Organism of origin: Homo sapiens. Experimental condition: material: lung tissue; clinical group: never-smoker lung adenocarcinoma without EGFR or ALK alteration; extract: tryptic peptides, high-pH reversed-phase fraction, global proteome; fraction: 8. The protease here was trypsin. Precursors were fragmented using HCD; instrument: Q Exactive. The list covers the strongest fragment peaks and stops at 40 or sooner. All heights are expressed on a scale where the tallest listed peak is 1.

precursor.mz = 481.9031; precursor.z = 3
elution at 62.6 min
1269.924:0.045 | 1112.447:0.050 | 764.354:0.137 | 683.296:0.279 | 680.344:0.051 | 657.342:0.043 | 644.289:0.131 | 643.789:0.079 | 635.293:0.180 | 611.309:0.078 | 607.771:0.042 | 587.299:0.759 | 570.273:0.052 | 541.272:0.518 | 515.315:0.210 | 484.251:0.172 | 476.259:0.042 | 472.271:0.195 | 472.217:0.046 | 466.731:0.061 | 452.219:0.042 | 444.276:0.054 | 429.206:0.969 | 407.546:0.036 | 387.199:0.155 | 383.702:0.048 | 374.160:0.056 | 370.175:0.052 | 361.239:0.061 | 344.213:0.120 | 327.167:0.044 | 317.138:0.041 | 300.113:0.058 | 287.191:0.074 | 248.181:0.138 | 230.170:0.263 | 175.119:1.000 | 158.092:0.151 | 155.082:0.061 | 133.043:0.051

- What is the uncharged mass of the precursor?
  1442.687 Da; that is (m/z − 1.00728) times 3.

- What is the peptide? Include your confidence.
  (+229.16)-GGQDC(+57.02)RGPPDR [0.99]

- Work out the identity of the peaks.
  133.043	C(cam) immonium
155.082	internal-GP
158.092	y1-NH3
175.119	y1
230.170	cleaved tag
287.191	b1
317.138	internal-C(+57.02)R
344.213	b2
370.175	y3-NH3
374.160	internal-C(+57.02)RG
387.199	y3
429.206	y7 2+
444.276	a3
452.219	b6 2+
472.217	b7-NH3 2+
472.271	b3
484.251	y4
541.272	y5
570.273	b4-NH3
587.299	b4
635.293	b10 2+
680.344	y6-NH3

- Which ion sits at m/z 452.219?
  The ion b6 2+ accounts for m/z 452.219: the first 6 residues (GGQDCR), charge 2+.